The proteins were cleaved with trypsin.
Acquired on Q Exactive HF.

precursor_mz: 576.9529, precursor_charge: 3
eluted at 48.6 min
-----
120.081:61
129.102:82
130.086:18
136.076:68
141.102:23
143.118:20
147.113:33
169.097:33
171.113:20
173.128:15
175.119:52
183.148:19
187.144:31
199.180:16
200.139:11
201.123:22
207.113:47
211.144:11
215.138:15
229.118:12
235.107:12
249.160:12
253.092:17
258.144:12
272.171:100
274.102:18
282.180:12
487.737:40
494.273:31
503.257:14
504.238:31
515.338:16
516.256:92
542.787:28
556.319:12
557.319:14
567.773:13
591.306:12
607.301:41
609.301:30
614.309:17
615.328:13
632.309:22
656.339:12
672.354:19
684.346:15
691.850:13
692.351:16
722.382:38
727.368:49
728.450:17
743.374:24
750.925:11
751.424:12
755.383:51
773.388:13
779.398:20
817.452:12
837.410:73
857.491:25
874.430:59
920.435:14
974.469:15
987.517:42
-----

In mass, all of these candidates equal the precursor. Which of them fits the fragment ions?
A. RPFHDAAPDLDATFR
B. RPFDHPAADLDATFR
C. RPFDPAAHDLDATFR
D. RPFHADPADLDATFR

It's C: RPFDPAAHDLDATFR. Ion matches (b and y): 7 for A, 8 for B, 12 for C and 7 for D.

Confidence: very strong
Interpreted peaks: y1+ (175.119), y4+ (494.273), y5+ (609.301), y6+ (722.382), y7+ (837.410), y8+ (974.469), y8++ (487.737), y11++ (607.301), b4+ (516.256), b6+ (684.346), b7+ (755.383), b9++ (504.238), b8-H2O+ (874.430), immonium F (120.081)